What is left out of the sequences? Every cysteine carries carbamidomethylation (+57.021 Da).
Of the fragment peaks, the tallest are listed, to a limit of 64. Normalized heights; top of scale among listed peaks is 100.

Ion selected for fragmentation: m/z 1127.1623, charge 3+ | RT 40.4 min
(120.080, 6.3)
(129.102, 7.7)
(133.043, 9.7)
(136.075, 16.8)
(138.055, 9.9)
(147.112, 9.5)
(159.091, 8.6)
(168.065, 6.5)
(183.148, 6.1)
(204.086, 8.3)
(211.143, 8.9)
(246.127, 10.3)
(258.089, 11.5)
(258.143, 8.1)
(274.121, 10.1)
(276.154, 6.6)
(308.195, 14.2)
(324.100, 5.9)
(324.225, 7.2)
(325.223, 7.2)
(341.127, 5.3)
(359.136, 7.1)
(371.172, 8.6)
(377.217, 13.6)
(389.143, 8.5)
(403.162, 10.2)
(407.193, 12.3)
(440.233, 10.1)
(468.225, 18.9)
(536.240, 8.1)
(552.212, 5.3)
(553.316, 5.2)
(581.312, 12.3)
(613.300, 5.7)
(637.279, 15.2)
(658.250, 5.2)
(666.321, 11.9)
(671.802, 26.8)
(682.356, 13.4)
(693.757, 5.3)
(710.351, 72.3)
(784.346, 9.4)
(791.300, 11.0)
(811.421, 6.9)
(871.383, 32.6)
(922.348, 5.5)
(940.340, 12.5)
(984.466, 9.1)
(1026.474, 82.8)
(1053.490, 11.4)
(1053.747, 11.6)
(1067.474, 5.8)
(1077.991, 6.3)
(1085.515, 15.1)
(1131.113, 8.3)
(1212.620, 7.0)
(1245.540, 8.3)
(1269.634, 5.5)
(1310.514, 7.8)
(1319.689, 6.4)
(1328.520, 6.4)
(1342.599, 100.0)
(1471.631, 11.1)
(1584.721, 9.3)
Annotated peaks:
ion	m/z
y1	147.112
y2	276.154
y3	407.193
y4	536.240
y5	637.279
y6	784.346
y7	871.383
y8	984.466
y9	1085.515
y10	1245.540
y11	1342.599
y11 2+	671.802
y12	1471.631
y13	1584.721
y17 2+	1026.474
b8	940.340
b11	1328.520
y1-H2O	129.102
y2-H2O	258.143
b7-H2O	791.300
b8-H2O	922.348
b11-H2O	1310.514
internal-PL-CO	183.148
internal-PL	211.143
internal-CL-CO	246.127
internal-PC	258.089
internal-CL	274.121
internal-PPL	308.195
internal-YC	324.100
internal-PCT-H2O	341.127
internal-PCT	359.136
internal-PLC	371.172
internal-CLE	403.162
internal-PPLC	468.225
internal-YCLD	552.212
internal-PPLCL	581.312
internal-PLCLE	613.300
internal-PPLCLE	710.351
imm F	120.080
imm C(cam)	133.043
imm Y	136.075
imm W	159.091
Best match: EAYCLDGMWTTPPLCLEPCTLSFTEMEK, near certain, 99%
Formula: C147H223N33O48S5; Theoretical neutral mass: 3378.4627 Da; Mass error: +0.7 ppm; Explained intensity: 79%; Backbone bonds with an ion: 15 of 27; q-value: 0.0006; Source protein: Coagulation factor XIII B chain (F13B, P05160); Taxon: Homo sapiens; Stretches of unproven order: E1-M8, W9-T11, P12-C15

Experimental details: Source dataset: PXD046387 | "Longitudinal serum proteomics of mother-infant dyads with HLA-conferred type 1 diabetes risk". Sample species: Homo sapiens. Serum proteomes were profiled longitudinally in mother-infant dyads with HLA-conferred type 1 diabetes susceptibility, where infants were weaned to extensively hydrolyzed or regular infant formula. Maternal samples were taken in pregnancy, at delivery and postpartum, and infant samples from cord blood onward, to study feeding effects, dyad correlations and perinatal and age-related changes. Experimental condition: material: serum; clinical group: HLA-conferred type 1 diabetes risk; time: time of delivery. Digest: trypsin. Tandem mass spectra were obtained on Q Exactive HF by means of HCD fragmentation.